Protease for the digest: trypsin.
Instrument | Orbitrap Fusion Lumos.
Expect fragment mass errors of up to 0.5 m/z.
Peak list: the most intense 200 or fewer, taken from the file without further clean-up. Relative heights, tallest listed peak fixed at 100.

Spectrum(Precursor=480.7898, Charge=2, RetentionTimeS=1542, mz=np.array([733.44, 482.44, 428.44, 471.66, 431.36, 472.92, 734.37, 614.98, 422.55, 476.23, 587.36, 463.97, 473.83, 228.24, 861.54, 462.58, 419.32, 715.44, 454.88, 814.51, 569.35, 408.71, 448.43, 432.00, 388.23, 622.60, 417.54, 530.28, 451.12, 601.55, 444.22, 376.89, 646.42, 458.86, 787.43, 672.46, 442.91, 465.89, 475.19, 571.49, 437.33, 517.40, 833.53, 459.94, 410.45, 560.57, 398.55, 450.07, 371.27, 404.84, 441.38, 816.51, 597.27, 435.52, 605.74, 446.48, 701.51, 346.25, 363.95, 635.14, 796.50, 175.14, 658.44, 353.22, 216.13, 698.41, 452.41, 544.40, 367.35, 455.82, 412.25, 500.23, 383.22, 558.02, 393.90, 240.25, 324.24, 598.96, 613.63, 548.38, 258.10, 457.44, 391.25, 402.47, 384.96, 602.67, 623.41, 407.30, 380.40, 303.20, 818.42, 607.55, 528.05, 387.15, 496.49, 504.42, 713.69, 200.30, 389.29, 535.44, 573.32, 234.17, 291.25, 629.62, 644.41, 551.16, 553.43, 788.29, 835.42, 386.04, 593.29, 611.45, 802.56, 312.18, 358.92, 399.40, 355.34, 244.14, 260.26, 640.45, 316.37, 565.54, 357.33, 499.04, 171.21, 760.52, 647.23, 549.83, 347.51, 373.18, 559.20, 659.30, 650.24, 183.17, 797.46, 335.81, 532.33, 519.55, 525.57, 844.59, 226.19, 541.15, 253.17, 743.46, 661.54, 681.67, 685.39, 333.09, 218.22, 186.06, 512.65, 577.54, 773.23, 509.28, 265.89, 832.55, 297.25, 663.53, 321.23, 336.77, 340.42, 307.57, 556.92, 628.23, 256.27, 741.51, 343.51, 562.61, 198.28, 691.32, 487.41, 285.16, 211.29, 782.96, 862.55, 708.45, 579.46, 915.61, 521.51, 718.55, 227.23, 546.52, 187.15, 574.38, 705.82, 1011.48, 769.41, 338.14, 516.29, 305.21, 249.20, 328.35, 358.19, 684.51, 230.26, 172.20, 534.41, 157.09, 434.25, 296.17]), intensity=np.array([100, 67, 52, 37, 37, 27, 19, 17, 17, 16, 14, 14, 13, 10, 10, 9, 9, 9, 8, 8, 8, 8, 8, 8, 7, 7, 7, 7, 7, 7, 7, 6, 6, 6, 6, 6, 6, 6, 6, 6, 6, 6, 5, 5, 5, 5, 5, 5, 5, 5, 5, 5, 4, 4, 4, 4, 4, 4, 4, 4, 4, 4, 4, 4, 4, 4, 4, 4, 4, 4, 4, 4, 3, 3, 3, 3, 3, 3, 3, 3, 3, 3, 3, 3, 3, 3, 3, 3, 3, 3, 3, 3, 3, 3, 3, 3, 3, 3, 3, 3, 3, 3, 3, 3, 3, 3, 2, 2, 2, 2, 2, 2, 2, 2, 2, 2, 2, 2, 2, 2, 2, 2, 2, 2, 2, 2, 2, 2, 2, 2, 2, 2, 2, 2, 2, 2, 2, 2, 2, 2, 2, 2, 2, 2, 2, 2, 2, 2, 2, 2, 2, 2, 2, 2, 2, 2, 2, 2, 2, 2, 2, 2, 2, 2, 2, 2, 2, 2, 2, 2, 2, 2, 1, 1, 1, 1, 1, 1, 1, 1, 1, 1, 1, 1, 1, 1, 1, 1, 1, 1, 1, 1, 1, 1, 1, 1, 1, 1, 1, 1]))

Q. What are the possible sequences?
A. VKSEEKIK (prob. 99%)

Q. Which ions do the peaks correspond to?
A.
733.44,y(6)
471.66,p-H2O 2+
431.36,y(7) 2+
734.37,y(6) isotope
228.24,b(2)
861.54,y(7)
715.44,y(6)-H2O
814.51,b(7)
388.23,y(3)
444.22,b(4)
646.42,y(5)
517.40,y(4)
701.51,b(6)
796.50,b(7)-H2O
389.29,y(3) isotope
573.32,b(5)
260.26,y(2)
647.23,y(5) isotope
862.55,y(7) isotope